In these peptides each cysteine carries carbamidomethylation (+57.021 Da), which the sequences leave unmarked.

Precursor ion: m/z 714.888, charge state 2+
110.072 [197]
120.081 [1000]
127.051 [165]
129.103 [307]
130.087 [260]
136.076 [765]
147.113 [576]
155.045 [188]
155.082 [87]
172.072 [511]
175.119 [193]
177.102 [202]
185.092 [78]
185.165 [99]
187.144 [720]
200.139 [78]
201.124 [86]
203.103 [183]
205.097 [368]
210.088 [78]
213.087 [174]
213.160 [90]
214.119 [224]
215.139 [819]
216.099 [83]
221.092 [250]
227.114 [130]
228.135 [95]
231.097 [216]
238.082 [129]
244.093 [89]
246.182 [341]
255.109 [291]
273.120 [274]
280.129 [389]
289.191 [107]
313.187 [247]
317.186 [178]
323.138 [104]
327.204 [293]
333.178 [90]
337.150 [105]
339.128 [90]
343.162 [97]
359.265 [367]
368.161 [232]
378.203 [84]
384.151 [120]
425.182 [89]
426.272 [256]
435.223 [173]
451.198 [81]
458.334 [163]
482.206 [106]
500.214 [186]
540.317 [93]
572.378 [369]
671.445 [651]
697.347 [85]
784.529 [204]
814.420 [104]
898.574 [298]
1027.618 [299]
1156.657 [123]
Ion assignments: 671.445 (y6), 147.113 (y1), 172.072 (b2), 572.378 (y5), 359.265 (y3), 246.182 (y2), 129.103 (y1-H2O), 1027.618 (y9), 898.574 (y8), 327.204 (int(NIV)), 255.109 (b3-H2O), 273.120 (b3), 130.087 (y1-NH3), 426.272 (int(IVNV)), 313.187 (int(VNV)), 784.529 (y7), 155.045 (b2-NH3), 458.334 (y4), 1156.657 (y10), 384.151 (b4-H2O)
Potential peptides:
  GNTEENIVNVLVK - 0.99
Modified residues: none; Monoisotopic mass: 1427.7620 Da; Intensity explained: 41%; Bonds covered: 11 of 12; Protein match: Chromodomain Y-like protein (LOC118281732, A0A9R0DKR2); Location: 308-320; Taxon: Spodoptera frugiperda; Order taken from the database: G1-N2

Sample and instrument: Organisms in this study: Spodoptera frugiperda and Trichoplusia ni. Sample conditions: strain: Sf21; material: cells; extract: tryptic peptides, high pH reversed-phase prefractionated; method: MaxQuant Andromeda peak list, HCD FTMS. For digestion, trypsin was used. Where isotope peaks gave a fragment's charge, it was converted to its singly charged m/z.